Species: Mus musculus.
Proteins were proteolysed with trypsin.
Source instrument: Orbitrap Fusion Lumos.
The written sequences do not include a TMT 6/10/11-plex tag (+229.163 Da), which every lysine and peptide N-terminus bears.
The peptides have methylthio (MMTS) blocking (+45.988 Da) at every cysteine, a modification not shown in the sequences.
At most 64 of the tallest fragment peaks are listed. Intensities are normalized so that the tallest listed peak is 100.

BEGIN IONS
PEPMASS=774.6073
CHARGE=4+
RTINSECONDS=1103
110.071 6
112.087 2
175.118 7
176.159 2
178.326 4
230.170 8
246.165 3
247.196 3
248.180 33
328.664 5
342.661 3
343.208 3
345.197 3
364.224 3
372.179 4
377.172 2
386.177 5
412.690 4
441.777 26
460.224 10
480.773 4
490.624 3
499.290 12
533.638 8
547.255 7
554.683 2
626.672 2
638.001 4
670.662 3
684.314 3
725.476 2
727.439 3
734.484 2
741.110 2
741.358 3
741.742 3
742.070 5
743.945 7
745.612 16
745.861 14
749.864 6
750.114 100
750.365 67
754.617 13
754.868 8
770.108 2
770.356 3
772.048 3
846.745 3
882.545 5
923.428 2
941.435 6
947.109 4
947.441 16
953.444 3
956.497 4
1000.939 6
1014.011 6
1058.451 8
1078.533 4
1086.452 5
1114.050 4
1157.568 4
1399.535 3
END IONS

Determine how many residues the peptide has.
Its length is 20 residues.

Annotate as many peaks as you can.
y1+ +R = 175.118; y5+ = 882.545; y5++ = 441.777; y6++ +D = 499.290; y8+++ +KD = 490.624; y9+++ +E = 533.638; y12+++ +S[Phospho]ED = 670.662; b1+ +D = 345.197; b2+ +D = 460.224; b3+ +S = 547.255; b4+ +H = 684.314; b4++ = 342.661; b5++ +S = 386.177; b8+ +AED = 1086.452; y12-H3PO4++ = 956.497; y13-H3PO4++ = 1014.011; y14-H3PO4++ = 1078.533; y15-H3PO4++ = 1114.050; y16-H3PO4++ = 1157.568; b5-H2O++ = 377.172; b6-H2O++ = 412.690; b11-H3PO4+ = 1399.535; b14-H3PO4++ = 1000.939; b15-H3PO4++ = 1058.451; precursor-H3PO4++++ = 750.114; precursor-H2O++++ = 770.108; precursor-NH3++++ = 770.356; immonium H = 110.071; immonium R-NH3 = 112.087; intact tag = 230.170; precursor-H3PO4++++ isotope = 750.365

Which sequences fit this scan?
DDSHSAEDS[Phospho]EDEKDDHKNVR
Assignment confidence: high, 99%

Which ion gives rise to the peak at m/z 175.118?
Ion y1+ is the peak at m/z 175.118: the last residue (R), charge 1+.

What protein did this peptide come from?
Nuclear ubiquitous casein and cyclin-dependent kinase substrate 1 (Nucks1, Q80XU3), residues 71 to 90.

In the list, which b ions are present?
b1, b2, b3, b4, b5 and b8.

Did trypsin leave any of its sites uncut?
Missed cleavage count: 2; located after K13 and K17.